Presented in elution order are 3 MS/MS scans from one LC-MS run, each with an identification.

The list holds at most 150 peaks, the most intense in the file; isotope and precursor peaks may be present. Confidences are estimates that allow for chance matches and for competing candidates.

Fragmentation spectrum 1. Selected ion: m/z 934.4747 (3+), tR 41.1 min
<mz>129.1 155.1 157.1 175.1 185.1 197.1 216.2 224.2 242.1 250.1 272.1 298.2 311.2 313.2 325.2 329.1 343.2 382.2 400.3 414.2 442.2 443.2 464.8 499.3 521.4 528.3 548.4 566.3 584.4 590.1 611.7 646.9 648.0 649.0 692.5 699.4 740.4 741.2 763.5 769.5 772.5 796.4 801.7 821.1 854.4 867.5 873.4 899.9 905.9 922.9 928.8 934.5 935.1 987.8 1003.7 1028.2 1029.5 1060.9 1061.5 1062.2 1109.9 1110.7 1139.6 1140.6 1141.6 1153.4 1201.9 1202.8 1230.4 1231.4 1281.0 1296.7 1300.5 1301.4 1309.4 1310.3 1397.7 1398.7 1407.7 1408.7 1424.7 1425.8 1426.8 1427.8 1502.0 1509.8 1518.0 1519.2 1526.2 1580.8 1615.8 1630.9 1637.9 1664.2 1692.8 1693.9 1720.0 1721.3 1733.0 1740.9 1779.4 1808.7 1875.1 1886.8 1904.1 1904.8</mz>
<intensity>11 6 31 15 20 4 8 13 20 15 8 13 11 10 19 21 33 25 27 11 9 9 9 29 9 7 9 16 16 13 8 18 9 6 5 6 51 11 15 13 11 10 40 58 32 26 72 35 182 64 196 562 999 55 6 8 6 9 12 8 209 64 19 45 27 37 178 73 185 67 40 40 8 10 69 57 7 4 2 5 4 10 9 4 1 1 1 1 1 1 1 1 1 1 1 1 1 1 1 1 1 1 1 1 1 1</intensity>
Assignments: 175.1 y1, 272.1 y2, 499.3 y4, 464.8 y9++, 521.4 y10++, 590.1 y11++, 646.9 y12++, 987.8 y19++, 1109.9 y21++, 740.4 y21+++, 1153.4 y22++, 769.5 y22+++, 1201.9 y23++, 801.7 y23+++, 1281.0 y25++, 1309.4 y26++, 873.4 y26+++, 905.9 y27+++, 185.1 b2, 242.1 b3, 400.3 b5, 584.4 b7, 1509.8 b16, 867.5 y26-H2O+++, 224.2 b3-H2O, 382.2 b5-H2O, 566.3 b7-H2O, 1230.4 y24++ or b25++
Potential peptides:
- SPGTGPSPFSSSLGHINHLGGSLDRAPR | almost certain, 99%
PTMs: none
Elemental formula: C120H189N39O39
Intensity explained: 34%
Measured neutral mass: 2800.402 Da

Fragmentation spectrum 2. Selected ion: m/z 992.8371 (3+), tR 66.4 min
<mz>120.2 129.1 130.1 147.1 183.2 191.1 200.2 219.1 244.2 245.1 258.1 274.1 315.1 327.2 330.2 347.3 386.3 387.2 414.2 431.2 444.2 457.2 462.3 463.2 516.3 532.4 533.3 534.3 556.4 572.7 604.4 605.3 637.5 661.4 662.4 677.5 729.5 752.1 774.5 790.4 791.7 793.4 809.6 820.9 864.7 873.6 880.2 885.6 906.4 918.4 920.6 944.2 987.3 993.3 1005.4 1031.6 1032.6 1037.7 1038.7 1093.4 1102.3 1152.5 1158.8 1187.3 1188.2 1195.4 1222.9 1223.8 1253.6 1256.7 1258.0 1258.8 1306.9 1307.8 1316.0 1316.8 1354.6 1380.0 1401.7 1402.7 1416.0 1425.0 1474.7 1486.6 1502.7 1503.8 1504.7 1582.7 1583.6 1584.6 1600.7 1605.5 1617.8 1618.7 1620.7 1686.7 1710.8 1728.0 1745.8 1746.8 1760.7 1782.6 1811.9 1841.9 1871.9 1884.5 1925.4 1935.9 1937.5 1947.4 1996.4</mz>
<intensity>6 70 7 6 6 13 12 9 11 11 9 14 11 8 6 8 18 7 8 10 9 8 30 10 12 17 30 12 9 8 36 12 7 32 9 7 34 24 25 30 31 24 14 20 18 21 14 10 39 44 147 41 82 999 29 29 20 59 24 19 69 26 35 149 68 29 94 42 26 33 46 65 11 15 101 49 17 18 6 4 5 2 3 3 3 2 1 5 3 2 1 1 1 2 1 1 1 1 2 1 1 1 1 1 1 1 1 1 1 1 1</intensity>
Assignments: 147.1 y1, 431.2 y3, 532.4 y4, 790.4 y6, 918.4 y7, 1031.6 y8, 637.5 y10++, 1401.7 y11, 1502.7 y12, 752.1 y12++, 1617.8 y13, 809.6 y13++, 1745.8 y14, 873.6 y14++, 1037.7 y17++, 1102.3 y18++, 1187.3 y20++, 1222.9 y21++, 1258.0 y22++, 1316.0 y23++, 1380.0 y24++, 920.6 y24+++, 219.1 b2, 347.3 b3, 462.3 b4, 533.3 b5, 604.4 b6, 774.5 b8, 1474.7 b14, 1416.0 b25++, 129.1 y1-H2O, 414.2 y3-NH3, 1256.7 y10-NH3, 864.7 y14-H2O++, 1306.9 y23-H2O++, 330.2 b3-NH3, 444.2 b4-H2O, 885.6 b9-H2O, 191.1 a2, 463.2 b4 M+1, 534.3 b5 M+1, 605.3 b6 M+1, 1032.6 y8 M+1, 1402.7 y11 M+1, 1503.8 y12 M+1, 1746.8 y14 M+1
Potential peptides:
- FAKDAAGLESQLQDTQELLQEETRQK | almost certain, 99%
PTMs: none
Elemental formula: C126H206N36O47
Intensity explained: 40%
Measured neutral mass: 2975.489 Da

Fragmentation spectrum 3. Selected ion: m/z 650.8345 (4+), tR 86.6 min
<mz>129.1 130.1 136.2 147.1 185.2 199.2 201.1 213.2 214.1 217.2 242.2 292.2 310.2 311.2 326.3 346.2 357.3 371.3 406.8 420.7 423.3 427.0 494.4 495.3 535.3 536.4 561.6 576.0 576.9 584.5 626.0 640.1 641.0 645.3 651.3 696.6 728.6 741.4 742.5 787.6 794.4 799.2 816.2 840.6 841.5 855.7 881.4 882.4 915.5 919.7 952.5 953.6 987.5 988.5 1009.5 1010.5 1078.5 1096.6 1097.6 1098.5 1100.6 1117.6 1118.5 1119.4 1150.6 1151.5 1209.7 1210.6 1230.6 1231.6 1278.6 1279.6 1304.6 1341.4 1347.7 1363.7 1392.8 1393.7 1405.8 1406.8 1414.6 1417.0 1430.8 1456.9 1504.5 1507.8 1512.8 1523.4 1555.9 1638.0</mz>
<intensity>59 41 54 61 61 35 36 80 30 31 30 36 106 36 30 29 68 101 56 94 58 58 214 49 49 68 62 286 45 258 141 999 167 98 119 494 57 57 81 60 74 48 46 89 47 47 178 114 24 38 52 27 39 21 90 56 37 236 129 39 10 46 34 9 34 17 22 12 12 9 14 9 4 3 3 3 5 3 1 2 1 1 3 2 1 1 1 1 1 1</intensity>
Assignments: 147.1 y1, 310.2 y2, 423.3 y3, 536.4 y4, 794.4 y6, 881.4 y7, 952.5 y8, 1009.5 y9, 1096.6 y10, 1209.7 y11, 741.4 b6, 371.3 b6++, 840.6 b7, 420.7 b7++, 987.5 b8, 494.4 b8++, 1150.6 b9, 576.0 b9++, 1278.6 b10, 640.1 b10++, 696.6 b11++, 129.1 y1-H2O, 292.2 y2-H2O, 1078.5 y10-H2O, 787.6 b13-H2O++, 136.2 Imm-Y, 841.5 b7 M+1, 882.4 y7 M+1, 953.6 y8 M+1, 988.5 b8 M+1, 1010.5 y9 M+1, 1097.6 y10 M+1, 1151.5 b9 M+1, 1210.6 y11 M+1, 1279.6 b10 M+1
Potential peptides:
- GERNFHVFYQLLSGASEELLYK | almost certain, 99%
PTMs: none
Elemental formula: C120H178N30O35
Intensity explained: 65%
Measured neutral mass: 2599.309 Da

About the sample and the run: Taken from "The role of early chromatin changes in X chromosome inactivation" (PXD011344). Sampled organism(s): Mus musculus. The sample: strain: TX1072 female embryonic stem cell line or derived clone; material: embryonic stem cell nuclear extract; extract: anti-FLAG immunoprecipitation, on-bead digest. The sample was digested using trypsin. Instrument: Orbitrap Fusion, HCD. The fragment scans are low resolution (about ±0.5 m/z).